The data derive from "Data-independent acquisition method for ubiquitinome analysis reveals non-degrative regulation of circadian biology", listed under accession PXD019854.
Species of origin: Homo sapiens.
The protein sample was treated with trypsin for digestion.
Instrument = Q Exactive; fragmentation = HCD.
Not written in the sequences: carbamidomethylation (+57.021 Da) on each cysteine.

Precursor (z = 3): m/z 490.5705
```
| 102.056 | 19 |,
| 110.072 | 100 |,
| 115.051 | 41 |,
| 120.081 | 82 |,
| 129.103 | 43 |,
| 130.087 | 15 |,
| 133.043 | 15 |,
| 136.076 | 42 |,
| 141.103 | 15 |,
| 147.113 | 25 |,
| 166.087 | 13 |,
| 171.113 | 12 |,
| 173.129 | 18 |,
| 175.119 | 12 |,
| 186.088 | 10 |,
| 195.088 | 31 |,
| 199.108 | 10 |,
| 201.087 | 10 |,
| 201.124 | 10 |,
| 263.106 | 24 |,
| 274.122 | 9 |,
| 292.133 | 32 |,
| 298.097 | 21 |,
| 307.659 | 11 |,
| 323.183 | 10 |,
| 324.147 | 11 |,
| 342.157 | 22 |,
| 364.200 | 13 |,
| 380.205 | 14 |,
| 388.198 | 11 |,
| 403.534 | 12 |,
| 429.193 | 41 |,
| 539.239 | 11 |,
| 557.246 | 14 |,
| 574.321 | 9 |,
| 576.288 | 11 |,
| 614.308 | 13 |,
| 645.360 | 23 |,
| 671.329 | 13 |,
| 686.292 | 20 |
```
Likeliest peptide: FGHGSAELK(gg)HCL
Match probability: 99%
Close rivals: nothing close
Mods: a diglycine remnant of ubiquitin on K9
Chemical formula: C63H96N20O19S
Error: +1.0 ppm
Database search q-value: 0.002
Protein match: Ectoderm-neural cortex protein 1 (ENC1, O14682)
Location: 379-390
Protein's organism: Homo sapiens
Peptide ends: one end was not made by the enzyme
Assigned peaks: 110.072 imm(H) | 120.081 imm(F) | 429.193 y3 | 292.133 y2 | 342.157 b3 | 686.292 b7 | 102.056 imm(E) | 133.043 imm(C(cam)) | 557.246 b6 | 671.329 y4 | 324.147 b3-H2O | 539.239 b6-H2O | 274.122 y2-H2O